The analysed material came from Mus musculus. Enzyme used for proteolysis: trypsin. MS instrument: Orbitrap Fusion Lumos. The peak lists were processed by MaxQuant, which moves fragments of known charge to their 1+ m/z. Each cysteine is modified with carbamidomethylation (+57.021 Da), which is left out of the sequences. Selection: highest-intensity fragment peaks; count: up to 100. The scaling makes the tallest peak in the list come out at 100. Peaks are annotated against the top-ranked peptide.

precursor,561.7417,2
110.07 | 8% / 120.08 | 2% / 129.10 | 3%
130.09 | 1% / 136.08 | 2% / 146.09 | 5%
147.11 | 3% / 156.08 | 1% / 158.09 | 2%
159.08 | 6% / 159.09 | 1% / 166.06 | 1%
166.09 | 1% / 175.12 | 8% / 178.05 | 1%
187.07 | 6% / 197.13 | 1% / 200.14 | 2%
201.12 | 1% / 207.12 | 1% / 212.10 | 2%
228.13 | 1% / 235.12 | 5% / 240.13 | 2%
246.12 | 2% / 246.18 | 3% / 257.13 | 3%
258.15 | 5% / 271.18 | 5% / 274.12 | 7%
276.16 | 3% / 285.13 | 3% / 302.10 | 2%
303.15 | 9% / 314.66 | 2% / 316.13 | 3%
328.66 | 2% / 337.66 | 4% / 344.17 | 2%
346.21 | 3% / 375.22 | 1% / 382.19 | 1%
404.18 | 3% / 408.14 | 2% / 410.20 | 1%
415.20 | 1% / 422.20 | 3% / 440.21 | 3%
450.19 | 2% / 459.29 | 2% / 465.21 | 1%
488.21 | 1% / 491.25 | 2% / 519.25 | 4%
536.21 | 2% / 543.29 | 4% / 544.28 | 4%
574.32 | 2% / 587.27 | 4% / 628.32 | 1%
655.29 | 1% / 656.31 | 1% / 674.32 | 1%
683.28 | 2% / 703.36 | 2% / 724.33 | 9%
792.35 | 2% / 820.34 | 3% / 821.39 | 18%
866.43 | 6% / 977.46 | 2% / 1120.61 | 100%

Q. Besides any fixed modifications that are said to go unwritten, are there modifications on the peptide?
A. The answer is no.

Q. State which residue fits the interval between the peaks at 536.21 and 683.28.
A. Taking the difference yields 147.07, in agreement with phenylalanine (F), residue mass 147.07.

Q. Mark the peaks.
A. 821.39 (y(6)); 303.15 (y(2)); 724.33 (y(5)); 110.07 (imm. H); 159.08 (a(2)); 187.07 (b(2)); 587.27 (y(4)); 519.25 (int. PHFH); 422.20 (y(3)-H2O); 285.13 (y(2)-H2O); 440.21 (y(3)); 820.34 (b(7)); 536.21 (b(5)); 120.08 (imm. F); 302.10 (b(3)); 683.28 (b(6)); 792.35 (a(7)); 382.19 (int. PHF); 166.09 (y(1)); 655.29 (a(6))

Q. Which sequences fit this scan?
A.
  DADPHFHHF [0.99]

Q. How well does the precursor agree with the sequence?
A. The deviation from the calculated m/z of 561.7412 is +0.9 ppm.

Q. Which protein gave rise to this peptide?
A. Cytokine-like nuclear factor N-PAC (Glyr1, Q922P9), residues 211 to 219.

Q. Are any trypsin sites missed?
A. No missed sites.

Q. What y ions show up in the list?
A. y1, y2, y3, y4, y5 and y6.